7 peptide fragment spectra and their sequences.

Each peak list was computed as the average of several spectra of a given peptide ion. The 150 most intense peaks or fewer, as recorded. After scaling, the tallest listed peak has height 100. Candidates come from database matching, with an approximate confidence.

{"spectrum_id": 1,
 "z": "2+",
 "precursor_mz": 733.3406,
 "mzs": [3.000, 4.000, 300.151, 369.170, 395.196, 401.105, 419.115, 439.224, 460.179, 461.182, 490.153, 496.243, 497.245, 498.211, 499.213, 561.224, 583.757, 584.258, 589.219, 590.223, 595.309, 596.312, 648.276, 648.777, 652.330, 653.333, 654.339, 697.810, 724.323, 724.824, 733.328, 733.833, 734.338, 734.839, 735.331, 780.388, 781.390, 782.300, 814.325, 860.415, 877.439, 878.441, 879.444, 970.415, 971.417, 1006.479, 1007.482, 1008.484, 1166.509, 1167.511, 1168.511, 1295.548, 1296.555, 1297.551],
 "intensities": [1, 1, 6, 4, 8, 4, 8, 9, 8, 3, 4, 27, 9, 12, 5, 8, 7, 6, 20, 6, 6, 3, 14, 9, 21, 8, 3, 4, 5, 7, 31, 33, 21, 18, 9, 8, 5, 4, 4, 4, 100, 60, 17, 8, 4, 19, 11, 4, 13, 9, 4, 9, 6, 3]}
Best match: AVEC[Carbamidomethyl]EPQGVTYGR (99%)
Elemental formula: C61H96N18O22S
Marked peaks: 300.151 b3+, 395.196 y3+, 401.105 int(EC[Carbamidomethyl]E-H2O), 419.115 int(EC[Carbamidomethyl]E), 439.224 y8++, 460.179 b4+, 461.182 b4+ isotope, 496.243 y4+, 497.245 y4+ isotope, 561.224 a5+, 583.757 y10++, 584.258 y10++ isotope, 589.219 b5+, 590.223 b5+ isotope, 595.309 y5+, 596.312 y5+ isotope, 648.276 y11++, 648.777 y11++ isotope, 652.330 y6+, 653.333 y6+ isotope, 654.339 y6+ 2nd isotope, 697.810 y12++, 724.323 p-H2O++, 724.824 p-H2O++ isotope, 733.328 p++, 733.833 p++ isotope, 734.338 p++ 2nd isotope, 734.839 p++ 3rd isotope, 780.388 y7+, 781.390 y7+ isotope, 814.325 b7+, 860.415 y8-NH3+, 877.439 y8+, 878.441 y8+ isotope, 879.444 y8+ 2nd isotope, 970.415 b9+, 971.417 b9+ isotope, 1006.479 y9+, 1007.482 y9+ isotope, 1008.484 y9+ 2nd isotope, 1166.509 y10+, 1167.511 y10+ isotope, 1168.511 y10+ 2nd isotope, 1295.548 y11+, 1296.555 y11+ isotope, 1297.551 y11+ 2nd isotope

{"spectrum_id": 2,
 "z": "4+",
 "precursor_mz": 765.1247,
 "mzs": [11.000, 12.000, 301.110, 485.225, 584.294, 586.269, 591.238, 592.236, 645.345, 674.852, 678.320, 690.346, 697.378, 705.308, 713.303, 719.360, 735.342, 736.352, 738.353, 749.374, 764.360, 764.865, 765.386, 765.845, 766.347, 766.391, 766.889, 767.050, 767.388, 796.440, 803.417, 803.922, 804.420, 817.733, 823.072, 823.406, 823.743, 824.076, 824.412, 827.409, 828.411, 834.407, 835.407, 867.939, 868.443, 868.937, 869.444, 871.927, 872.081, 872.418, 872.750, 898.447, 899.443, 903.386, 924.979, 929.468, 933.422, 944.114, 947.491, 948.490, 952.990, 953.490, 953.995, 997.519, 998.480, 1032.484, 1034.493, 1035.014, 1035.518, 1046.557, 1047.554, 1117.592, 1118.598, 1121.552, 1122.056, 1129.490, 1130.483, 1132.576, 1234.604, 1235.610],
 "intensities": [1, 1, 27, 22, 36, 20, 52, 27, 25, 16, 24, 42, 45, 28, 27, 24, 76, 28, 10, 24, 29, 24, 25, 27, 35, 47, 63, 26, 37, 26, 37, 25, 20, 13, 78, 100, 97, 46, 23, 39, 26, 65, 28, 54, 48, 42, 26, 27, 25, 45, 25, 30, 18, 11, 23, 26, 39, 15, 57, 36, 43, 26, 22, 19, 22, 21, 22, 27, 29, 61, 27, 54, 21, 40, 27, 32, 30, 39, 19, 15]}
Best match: DISQM[Oxidation]PQSSYGIEGLSHITVAGALNHGMK (90%)
Elemental formula: C130H209N37O44S2 | Taxon: Zea mays
Marked peaks: 586.269 y5+, 591.238 b5+, 592.236 b5+ isotope, 674.852 y13++, 736.352 y28++++, 803.417 y16++, 803.922 y16++ isotope, 804.420 y16++ 2nd isotope, 823.072 y24+++, 823.406 y24+++ isotope, 823.743 y24+++ 2nd isotope, 824.076 y24+++ 3rd isotope, 827.409 y8+, 828.411 y8+ isotope, 867.939 y17++, 868.443 y17++ isotope, 868.937 y17++ 2nd isotope, 869.444 y17++ 3rd isotope, 872.081 y25+++, 872.418 y25+++ isotope, 872.750 y25+++ 2nd isotope, 898.447 y9+, 899.443 y9+ isotope, 903.386 b8+, 952.990 y19++, 953.490 y19++ isotope, 953.995 y19++ 2nd isotope, 997.519 y10+, 1121.552 y22++, 1122.056 y22++ isotope

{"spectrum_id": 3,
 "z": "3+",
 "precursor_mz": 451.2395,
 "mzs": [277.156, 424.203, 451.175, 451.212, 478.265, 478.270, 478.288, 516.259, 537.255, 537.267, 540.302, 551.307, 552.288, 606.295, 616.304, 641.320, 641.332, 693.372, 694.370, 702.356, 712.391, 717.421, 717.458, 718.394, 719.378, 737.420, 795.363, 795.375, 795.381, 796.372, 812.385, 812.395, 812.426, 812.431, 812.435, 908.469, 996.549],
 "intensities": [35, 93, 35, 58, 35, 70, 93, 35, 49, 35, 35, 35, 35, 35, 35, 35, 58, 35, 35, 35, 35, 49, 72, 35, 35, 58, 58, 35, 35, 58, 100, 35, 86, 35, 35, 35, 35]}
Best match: ANAVAIGNYLMSK (90%)
Elemental formula: C59H98N16O18S
Marked peaks: 478.270 y4+, 641.332 y5+, 693.372 b8-H2O+, 795.375 y7-NH3+, 812.395 y7+

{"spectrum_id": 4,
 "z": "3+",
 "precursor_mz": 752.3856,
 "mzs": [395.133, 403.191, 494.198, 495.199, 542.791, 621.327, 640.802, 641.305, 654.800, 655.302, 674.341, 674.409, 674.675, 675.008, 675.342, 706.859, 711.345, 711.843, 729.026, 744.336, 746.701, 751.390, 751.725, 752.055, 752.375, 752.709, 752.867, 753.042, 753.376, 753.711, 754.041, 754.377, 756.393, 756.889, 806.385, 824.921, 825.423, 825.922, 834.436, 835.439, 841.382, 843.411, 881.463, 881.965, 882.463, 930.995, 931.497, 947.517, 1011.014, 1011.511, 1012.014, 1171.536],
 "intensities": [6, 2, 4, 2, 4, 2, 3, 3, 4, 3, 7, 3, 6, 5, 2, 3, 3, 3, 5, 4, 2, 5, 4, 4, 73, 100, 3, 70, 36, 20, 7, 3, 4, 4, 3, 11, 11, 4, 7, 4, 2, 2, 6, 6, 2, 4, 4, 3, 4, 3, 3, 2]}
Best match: AYC[Carbamidomethyl]VIHVVNDHLC[Carbamidomethyl]SVTLVR (99%)
Elemental formula: C98H159N29O28S2
Marked peaks: 395.133 b3+, 494.198 b4+, 495.199 b4+ isotope, 542.791 y9++, 654.800 b11++, 655.302 b11++ isotope, 674.341 y17+++, 674.409 y6+, 674.675 y17+++ isotope, 675.008 y17+++ 2nd isotope, 675.342 y17+++ 3rd isotope, 706.859 y12++, 711.345 b12++, 711.843 b12++ isotope, 744.336 b6+, 746.701 p-NH3+++, 752.375 p+++, 752.709 p+++ isotope, 753.042 p+++ 2nd isotope, 753.376 p+++ 3rd isotope, 756.393 y13++, 756.889 y13++ isotope, 824.921 y14++, 825.423 y14++ isotope, 825.922 y14++ 2nd isotope, 834.436 y7+, 835.439 y7+ isotope, 843.411 b7+, 881.463 y15++, 881.965 y15++ isotope, 882.463 y15++ 2nd isotope, 930.995 y16++, 931.497 y16++ isotope, 947.517 y8+, 1011.014 y17++, 1011.511 y17++ isotope, 1012.014 y17++ 2nd isotope, 1171.536 b10+

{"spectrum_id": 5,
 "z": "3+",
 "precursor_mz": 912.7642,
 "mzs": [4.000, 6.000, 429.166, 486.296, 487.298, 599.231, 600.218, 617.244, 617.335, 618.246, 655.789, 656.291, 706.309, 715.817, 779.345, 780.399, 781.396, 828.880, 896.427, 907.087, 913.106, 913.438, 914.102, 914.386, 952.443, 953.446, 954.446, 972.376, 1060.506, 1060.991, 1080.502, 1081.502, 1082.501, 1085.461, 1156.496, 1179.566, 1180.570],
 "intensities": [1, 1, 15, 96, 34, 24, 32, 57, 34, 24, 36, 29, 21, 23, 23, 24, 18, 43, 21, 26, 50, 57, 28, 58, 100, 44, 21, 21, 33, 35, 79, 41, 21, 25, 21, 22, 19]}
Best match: ANAGDSTPEELATATQVQGDYMPITR (90%)
Elemental formula: C114H182N32O44S
Marked peaks: 429.166 b5+, 486.296 y4+, 487.298 y4+ isotope, 599.231 b7-H2O+, 600.218 b7-NH3+, 617.244 b7+, 617.335 y5+, 618.246 b7+ isotope, 780.399 y6+, 781.396 y6+ isotope, 952.443 y8+, 953.446 y8+ isotope, 954.446 y8+ 2nd isotope, 972.376 b10+, 1060.506 y19++, 1060.991 y19++ isotope, 1080.502 y9+, 1081.502 y9+ isotope, 1082.501 y9+ 2nd isotope, 1085.461 b11+, 1156.496 b12+, 1179.566 y10+, 1180.570 y10+ isotope

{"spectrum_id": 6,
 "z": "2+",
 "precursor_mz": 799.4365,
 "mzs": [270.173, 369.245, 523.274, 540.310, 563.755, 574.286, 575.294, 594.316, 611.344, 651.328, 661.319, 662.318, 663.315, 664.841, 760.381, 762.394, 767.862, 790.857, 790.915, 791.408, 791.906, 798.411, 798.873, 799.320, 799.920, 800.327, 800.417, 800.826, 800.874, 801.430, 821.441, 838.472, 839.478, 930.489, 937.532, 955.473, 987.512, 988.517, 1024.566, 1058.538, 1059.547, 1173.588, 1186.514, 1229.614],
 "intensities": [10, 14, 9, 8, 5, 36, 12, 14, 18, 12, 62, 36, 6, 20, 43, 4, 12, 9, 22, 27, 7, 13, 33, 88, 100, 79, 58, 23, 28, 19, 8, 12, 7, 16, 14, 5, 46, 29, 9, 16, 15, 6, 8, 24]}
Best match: AVVVGNAGGLVSPAGSSR (90%)
Elemental formula: C67H116N22O23
Marked peaks: 270.173 b3+, 369.245 b4+, 523.274 b6-NH3+, 540.310 b6+, 574.286 y6+, 575.294 y6+ isotope, 594.316 b7-NH3+, 611.344 b7+, 661.319 y7+, 662.318 y7+ isotope, 663.315 y7+ 2nd isotope, 664.841 y15++, 760.381 y8+, 790.915 p-NH3++, 791.408 p-NH3++ isotope, 791.906 p-NH3++ 2nd isotope, 821.441 b10-NH3+, 838.472 b10+, 839.478 b10+ isotope, 930.489 y10+, 937.532 b11+, 987.512 y11+, 988.517 y11+ isotope, 1024.566 b12+, 1058.538 y12+, 1059.547 y12+ isotope, 1229.614 y14+

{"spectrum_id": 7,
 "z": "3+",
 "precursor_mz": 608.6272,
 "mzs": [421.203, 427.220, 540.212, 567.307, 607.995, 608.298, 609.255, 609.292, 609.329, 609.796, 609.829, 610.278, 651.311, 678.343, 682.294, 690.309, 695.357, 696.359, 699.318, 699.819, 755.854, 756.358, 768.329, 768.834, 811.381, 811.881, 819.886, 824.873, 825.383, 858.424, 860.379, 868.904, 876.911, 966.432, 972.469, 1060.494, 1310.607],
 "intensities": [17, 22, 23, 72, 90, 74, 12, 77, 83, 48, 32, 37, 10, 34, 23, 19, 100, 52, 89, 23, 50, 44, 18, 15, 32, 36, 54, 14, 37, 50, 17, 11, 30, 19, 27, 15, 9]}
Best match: ANQLSHNSNYQSSFVK (99%)
Elemental formula: C78H118N24O27
Marked peaks: 421.203 y7-NH3++, 427.220 b4+, 567.307 y5+, 651.311 b6+, 678.343 y6-NH3+, 690.309 y12-H2O++, 695.357 y6+, 696.359 y6+ isotope, 699.318 y12++, 699.819 y12++ isotope, 755.854 y13++, 756.358 y13++ isotope, 811.381 y14-NH3++, 811.881 y14-NH3++ isotope, 819.886 y14++, 858.424 y7+, 876.911 y15++, 966.432 b9+, 972.469 y8+, 1310.607 y11+

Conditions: Organism: Zea mays. Note that fragmentation was by CID.